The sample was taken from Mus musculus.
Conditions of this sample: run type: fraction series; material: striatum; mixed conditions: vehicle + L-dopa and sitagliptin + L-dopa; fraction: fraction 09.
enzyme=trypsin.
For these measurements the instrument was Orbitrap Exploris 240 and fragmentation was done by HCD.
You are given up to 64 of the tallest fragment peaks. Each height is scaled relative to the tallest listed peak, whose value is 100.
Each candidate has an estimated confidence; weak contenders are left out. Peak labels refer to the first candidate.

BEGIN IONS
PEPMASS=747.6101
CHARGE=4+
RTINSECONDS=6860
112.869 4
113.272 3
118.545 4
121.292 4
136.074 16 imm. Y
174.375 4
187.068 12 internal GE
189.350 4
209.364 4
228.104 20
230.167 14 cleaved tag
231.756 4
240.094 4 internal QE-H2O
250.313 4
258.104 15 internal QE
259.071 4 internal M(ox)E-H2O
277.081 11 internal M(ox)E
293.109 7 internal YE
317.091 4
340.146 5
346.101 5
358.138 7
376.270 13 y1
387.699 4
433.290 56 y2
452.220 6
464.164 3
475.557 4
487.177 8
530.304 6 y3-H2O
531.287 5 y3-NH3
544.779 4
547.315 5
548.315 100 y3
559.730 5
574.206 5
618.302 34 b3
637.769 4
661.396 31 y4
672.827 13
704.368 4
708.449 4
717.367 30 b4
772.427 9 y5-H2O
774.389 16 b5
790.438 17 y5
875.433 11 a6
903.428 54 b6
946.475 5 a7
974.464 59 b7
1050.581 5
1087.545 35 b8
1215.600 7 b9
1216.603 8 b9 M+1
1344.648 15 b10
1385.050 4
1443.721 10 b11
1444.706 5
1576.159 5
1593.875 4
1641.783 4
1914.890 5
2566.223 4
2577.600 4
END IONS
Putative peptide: (tmt)-LC(cam)DVGEAIQEVM(ox)ESYEVEIDGK(tmt) [0.99]
Molecular formula: C122[13C]8H209N27[15N]2O46S2
Theoretical neutral mass: 2986.4557 Da
Error: -14.8 ppm
Matched intensity: 77%
Cleavages seen: 14 of 21
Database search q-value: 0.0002
Protein: Methionine aminopeptidase 2 (Metap2, O08663)
Location: 297-318
Taxon: Mus musculus
Precursor neutral mass: 2986.411 Da
Order taken from the database: L1-D3, M12-V17